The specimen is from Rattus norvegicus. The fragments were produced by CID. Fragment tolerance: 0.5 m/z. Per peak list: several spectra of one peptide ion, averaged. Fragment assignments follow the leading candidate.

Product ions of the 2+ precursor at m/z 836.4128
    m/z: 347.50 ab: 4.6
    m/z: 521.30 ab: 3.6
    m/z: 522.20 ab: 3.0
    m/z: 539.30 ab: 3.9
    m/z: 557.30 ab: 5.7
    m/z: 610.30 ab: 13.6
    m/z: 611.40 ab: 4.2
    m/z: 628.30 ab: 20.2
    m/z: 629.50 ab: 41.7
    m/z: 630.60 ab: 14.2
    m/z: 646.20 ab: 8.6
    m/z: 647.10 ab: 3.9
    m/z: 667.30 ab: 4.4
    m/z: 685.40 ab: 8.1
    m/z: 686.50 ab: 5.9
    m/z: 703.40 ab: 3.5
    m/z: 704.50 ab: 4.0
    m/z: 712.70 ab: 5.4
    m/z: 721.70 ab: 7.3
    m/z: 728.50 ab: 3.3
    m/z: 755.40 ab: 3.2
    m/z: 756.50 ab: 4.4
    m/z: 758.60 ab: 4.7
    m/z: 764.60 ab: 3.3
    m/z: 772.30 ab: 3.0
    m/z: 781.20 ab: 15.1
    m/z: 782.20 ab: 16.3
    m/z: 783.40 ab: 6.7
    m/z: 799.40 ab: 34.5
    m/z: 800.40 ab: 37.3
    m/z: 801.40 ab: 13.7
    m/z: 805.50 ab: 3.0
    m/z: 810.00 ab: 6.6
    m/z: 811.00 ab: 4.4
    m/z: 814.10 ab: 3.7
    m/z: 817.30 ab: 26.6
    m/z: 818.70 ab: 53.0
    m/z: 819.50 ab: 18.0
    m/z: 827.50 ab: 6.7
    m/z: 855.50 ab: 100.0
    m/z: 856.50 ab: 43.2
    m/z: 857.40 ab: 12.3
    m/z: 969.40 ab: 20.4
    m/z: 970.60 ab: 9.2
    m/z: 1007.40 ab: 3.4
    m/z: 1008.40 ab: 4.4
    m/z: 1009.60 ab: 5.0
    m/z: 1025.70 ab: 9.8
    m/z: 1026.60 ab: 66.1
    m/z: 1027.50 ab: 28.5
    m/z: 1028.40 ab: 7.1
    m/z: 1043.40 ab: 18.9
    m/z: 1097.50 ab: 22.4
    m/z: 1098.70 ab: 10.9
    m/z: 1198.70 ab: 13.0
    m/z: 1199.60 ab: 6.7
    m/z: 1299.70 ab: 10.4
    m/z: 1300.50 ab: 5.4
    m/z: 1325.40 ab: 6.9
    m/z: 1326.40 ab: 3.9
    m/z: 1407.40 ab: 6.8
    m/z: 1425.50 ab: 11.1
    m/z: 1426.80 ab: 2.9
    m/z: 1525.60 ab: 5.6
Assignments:
855.50 → y8
1026.60 → y10
856.50 → y8 M+1
629.50 → y6
800.40 → b9-17
799.40 → b9-18
1027.50 → y10 M+1
817.30 → b9
1097.50 → y11
969.40 → y9
628.30 → b7-18
1043.40 → b11
630.60 → y6 M+1
801.40 → b9-17 M+1
1198.70 → y12
1098.70 → y11 M+1
1299.70 → y13
970.60 → y9 M+1
646.20 → b7
685.40 → b8-18
721.70 → y15^2
1199.60 → y12 M+1
827.50 → precursor-18^2
557.30 → b6-18
1525.60 → b16
1300.50 → y13 M+1
1009.60 → y10-17
758.60 → y7
347.50 → y3
1008.40 → y10-18
647.10 → b7 M+1
703.40 → b8
Match: TEAATTAGNPEPNAVTK
Est. probability: 99%
PTMs: none
Backbone bonds with an ion: 11 of 16